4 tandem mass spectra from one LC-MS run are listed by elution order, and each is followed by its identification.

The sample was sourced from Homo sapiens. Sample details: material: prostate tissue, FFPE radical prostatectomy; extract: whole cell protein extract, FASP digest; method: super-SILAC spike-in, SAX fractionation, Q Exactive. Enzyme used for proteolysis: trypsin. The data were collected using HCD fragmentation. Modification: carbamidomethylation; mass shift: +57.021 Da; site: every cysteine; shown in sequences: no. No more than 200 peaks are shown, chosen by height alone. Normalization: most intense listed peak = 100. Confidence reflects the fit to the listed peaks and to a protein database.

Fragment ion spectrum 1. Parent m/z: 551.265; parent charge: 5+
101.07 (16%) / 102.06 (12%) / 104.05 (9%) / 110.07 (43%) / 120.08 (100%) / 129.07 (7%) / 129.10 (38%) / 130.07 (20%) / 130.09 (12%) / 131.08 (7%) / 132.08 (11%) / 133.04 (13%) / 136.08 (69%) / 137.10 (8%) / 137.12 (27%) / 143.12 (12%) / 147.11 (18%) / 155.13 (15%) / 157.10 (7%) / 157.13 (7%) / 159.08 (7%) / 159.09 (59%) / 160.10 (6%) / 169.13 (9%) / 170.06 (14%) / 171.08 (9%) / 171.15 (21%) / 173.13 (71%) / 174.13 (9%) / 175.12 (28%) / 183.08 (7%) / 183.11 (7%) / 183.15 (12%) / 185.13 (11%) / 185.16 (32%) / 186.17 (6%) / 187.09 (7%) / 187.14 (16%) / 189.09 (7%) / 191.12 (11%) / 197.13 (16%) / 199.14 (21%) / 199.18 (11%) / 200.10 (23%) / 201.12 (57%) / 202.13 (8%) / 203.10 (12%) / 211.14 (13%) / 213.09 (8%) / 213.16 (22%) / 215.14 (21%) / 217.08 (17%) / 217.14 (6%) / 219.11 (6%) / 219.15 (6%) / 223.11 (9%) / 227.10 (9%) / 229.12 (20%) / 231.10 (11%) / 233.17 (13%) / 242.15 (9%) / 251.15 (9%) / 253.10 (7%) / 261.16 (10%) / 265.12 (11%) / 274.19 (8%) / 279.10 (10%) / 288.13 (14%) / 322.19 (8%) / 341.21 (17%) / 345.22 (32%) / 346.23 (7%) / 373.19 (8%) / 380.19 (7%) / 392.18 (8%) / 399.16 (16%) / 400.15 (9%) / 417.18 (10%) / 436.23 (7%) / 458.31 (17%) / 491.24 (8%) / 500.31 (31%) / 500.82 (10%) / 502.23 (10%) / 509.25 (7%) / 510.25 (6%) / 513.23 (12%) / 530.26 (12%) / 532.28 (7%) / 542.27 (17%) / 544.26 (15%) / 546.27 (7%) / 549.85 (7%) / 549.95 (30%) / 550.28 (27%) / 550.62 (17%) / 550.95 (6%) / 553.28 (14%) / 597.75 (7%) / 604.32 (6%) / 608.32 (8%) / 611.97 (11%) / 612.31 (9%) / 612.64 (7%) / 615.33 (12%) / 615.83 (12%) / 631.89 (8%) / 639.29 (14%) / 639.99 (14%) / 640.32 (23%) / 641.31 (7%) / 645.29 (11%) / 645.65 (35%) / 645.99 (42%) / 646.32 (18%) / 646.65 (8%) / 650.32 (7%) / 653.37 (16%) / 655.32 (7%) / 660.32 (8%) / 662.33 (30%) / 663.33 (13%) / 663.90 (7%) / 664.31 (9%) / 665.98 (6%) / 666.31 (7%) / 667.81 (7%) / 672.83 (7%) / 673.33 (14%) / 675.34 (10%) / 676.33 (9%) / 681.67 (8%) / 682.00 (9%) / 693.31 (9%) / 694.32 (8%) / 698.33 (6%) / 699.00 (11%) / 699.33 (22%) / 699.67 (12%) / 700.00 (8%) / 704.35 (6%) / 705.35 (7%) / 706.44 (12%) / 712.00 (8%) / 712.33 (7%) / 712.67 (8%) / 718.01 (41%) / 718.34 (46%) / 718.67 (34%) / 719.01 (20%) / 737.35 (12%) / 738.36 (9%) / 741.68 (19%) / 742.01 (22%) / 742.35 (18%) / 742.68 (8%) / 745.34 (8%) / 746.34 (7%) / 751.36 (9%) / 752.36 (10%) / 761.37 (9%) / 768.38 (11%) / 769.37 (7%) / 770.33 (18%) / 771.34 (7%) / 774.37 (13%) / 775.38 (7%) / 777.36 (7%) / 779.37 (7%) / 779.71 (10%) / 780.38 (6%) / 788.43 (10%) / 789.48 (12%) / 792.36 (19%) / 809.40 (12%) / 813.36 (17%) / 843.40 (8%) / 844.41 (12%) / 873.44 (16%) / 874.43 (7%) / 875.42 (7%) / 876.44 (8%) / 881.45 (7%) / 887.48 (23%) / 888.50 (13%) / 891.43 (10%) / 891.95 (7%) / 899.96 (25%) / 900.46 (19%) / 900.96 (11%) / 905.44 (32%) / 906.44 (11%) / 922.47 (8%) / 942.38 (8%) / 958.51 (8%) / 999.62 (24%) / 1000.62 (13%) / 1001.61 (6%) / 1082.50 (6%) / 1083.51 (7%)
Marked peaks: immonium E = 102.06; immonium H = 110.07; immonium F = 120.08; immonium C(cam) = 133.04; immonium W = 159.09; immonium W iso1 = 160.10; y1 = 175.12; int. LAG = 242.15; y2 = 274.19; b2 = 288.13; y3 = 345.22; y3 iso1 = 346.23; b3-H2O = 399.16; b3 = 417.18; y4 = 458.31; b4 = 530.26; y15 3+ = 611.97; y15 3+ iso1 = 612.31; y15 3+ iso2 = 612.64; b6-H2O = 640.32; y16 3+ = 645.65; y16 3+ iso1 = 645.99; y16 3+ iso2 = 646.32; y16 3+ iso3 = 646.65; y11-NH3 2+ = 664.31; y11 2+ = 672.83; y17 3+ = 699.00; y17 3+ iso1 = 699.33; y17 3+ iso2 = 699.67; y17 3+ iso3 = 700.00; y18 3+ = 718.01; y18 3+ iso1 = 718.34; y18 3+ iso2 = 718.67; y18 3+ iso3 = 719.01; y19 3+ = 741.68; y19 3+ iso1 = 742.01; y19 3+ iso2 = 742.35; y19 3+ iso3 = 742.68; y20 3+ = 779.37; y20 3+ iso1 = 779.71; y8 = 958.51
Putative peptide: WTELAGCTADFRN[Deamidated]RDHDTFLAVR
Chance of being right: 95%
Also possible: WTELAGCTADFRNRDHDTFLAVR as its M+1 isotope (5%)
Deamidation and a 13C precursor both add about 1 Da.
Bond coverage: 13 of 22; Taxon: Homo sapiens

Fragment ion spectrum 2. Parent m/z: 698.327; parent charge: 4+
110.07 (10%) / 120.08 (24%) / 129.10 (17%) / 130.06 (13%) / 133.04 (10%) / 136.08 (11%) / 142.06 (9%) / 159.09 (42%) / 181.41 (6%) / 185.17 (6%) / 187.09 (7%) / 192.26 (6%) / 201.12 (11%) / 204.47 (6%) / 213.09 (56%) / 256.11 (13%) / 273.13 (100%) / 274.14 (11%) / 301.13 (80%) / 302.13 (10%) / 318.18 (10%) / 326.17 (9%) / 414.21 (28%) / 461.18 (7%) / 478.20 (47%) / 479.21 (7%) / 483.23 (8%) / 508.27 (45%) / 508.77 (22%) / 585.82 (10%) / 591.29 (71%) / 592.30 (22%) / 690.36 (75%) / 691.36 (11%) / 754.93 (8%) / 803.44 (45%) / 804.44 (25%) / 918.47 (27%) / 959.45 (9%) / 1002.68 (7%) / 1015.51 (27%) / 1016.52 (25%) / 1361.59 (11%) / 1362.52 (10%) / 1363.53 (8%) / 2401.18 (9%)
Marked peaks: immonium H = 110.07; y1-H2O = 129.10; immonium C(cam) = 133.04; immonium Y = 136.08; immonium W = 159.09; int. IS = 201.12; int. PD = 213.09; a2 = 273.13; a2 iso1 = 274.14; b2 = 301.13; b2 iso1 = 302.13; y3 = 318.18; int. PDI = 326.17; b3 = 414.21; y4-NH3 = 461.18; y4 = 478.20; b4-H2O = 483.23; y9 2+ = 508.27; y9 2+ iso1 = 508.77; y5 = 591.29; y5 iso1 = 592.30; y6 = 690.36; y6 iso1 = 691.36; y7 = 803.44; y7 iso1 = 804.44; y8 = 918.47; y9 = 1015.51; y9 iso1 = 1016.52
Putative peptide: NWISQLQMHAYCENPDIVLCGNK
Chance of being right: 90%
Bond coverage: 9 of 22; Taxon: Homo sapiens

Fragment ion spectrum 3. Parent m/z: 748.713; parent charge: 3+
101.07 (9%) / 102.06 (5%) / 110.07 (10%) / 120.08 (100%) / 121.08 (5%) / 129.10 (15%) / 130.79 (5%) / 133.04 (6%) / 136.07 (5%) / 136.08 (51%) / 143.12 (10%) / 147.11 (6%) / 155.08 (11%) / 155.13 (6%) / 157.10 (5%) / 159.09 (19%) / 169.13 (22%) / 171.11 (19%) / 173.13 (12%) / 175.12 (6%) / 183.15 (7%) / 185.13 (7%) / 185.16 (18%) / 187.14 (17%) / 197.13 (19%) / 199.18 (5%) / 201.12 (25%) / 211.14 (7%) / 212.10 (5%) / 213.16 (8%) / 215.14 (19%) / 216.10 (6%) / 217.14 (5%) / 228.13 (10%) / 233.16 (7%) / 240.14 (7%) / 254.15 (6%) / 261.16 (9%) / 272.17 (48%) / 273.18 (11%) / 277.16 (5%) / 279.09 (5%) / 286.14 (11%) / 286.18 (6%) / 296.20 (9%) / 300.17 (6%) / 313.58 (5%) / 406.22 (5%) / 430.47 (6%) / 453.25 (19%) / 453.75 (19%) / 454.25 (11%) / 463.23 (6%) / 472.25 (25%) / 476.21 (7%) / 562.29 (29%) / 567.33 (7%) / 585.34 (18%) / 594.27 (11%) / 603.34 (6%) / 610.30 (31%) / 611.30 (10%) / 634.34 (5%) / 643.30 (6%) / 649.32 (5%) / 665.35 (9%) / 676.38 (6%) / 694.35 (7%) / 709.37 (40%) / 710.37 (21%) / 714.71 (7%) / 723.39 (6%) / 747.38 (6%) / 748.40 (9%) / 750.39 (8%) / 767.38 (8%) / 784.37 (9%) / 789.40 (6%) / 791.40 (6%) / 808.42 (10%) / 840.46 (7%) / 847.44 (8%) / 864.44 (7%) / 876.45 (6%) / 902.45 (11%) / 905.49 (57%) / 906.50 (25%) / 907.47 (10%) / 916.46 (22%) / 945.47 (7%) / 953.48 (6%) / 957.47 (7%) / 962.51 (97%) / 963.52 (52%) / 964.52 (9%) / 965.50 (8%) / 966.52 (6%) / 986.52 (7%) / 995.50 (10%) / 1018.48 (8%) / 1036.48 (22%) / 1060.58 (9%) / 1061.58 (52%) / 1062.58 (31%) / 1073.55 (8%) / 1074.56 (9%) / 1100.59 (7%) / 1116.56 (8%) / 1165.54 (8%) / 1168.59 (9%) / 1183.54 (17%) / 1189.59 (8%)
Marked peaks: immonium F = 120.08; immonium F iso1 = 121.08; y1-H2O = 129.10; immonium C(cam) = 133.04; immonium Y = 136.08; int. LG-CO = 143.12; y1 = 147.11; int. GP = 155.08; int. VG = 157.10; immonium W = 159.09; int. LG = 171.11; int. SL-CO = 173.13; a2 = 187.14; b2-H2O = 197.13; int. SL = 201.12; b2 = 215.14; int. VGP = 254.15; int. PVV = 296.20; y8 2+ = 453.25; y8 2+ iso1 = 453.75; b5 = 562.29; y5 = 610.30; y5 iso1 = 611.30; b6 = 649.32; y6 = 709.37; y6 iso1 = 710.37; y8 = 905.49; y9 = 962.51; y9 iso1 = 963.52; y9 iso2 = 964.52; b10 = 1036.48; y10 = 1061.58; y10 iso1 = 1062.58; b11-H2O = 1165.54
Putative peptide: TLTM[Oxidation]VSLGCGFVGPVVGGWYK
Chance of being right: 99%
Bond coverage: 10 of 20; Taxon: Homo sapiens

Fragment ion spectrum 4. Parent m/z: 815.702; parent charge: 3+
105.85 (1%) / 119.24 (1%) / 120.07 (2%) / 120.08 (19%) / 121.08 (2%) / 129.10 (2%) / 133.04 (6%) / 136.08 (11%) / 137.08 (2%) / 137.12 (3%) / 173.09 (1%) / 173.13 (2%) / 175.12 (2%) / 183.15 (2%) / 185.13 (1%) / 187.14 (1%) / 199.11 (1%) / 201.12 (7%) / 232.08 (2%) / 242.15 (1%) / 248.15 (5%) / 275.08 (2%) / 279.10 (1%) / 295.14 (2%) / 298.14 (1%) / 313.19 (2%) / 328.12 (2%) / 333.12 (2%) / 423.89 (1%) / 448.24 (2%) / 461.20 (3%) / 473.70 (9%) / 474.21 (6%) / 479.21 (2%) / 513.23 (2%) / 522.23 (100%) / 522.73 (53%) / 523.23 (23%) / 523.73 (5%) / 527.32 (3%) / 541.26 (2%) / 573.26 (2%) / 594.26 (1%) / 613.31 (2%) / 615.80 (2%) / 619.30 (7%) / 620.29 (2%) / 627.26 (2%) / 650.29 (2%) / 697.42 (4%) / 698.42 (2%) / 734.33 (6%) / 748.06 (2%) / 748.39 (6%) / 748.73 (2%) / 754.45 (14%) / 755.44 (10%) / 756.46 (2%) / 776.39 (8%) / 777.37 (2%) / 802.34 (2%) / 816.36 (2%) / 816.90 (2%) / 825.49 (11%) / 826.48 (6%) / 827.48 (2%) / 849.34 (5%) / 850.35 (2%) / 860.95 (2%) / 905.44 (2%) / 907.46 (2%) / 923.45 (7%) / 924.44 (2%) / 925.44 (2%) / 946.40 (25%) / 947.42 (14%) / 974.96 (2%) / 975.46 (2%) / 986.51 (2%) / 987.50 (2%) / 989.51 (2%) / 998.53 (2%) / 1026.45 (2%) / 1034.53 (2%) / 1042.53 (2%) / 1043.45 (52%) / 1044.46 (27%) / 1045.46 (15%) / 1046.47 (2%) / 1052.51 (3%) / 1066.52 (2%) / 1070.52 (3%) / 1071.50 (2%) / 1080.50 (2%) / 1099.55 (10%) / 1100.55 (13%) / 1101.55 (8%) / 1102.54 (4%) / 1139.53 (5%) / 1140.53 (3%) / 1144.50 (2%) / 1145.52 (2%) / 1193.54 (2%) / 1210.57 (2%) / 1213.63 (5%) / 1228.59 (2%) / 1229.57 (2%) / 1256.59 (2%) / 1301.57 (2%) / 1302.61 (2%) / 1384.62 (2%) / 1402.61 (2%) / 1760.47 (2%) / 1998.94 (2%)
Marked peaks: immonium F = 120.08; immonium F iso1 = 121.08; immonium C(cam) = 133.04; immonium Y = 136.08; immonium Y iso1 = 137.08; int. AT = 173.09; int. LS-CO = 173.13; y1 = 175.12; int. TP = 199.11; int. LS = 201.12; int. CA = 232.08; b2 = 279.10; int. FF = 295.14; int. PDD = 328.12; int. CAT = 333.12; y3 = 448.24; b4-H2O = 461.20; y8 2+ = 473.70; y8 2+ iso1 = 474.21; b4 = 479.21; y9-H2O 2+ = 513.23; y9 2+ = 522.23; y9 2+ iso1 = 522.73; y9 2+ iso2 = 523.23; y9 2+ iso3 = 523.73; y5 = 619.30; y5 iso1 = 620.29; y6 = 734.33; a7 = 748.39; b7 = 776.39; y7 = 849.34; y7 iso1 = 850.35; b8-H2O = 905.44; b8 = 923.45; b8 iso1 = 924.44; b8 iso2 = 925.44; y8 = 946.40; y9 = 1043.45; y9 iso1 = 1044.46; y9 iso2 = 1045.46; y9 iso3 = 1046.47; b9-H2O = 1052.51; b9 = 1070.52; y10 = 1144.50; b11 = 1301.57; b12-H2O = 1384.62; b12 = 1402.61
Putative peptide: YN[Deamidated]LSPSIFFCATPPDDGNLCR
Chance of being right: 99%
Bond coverage: 13 of 20; Taxon: Homo sapiens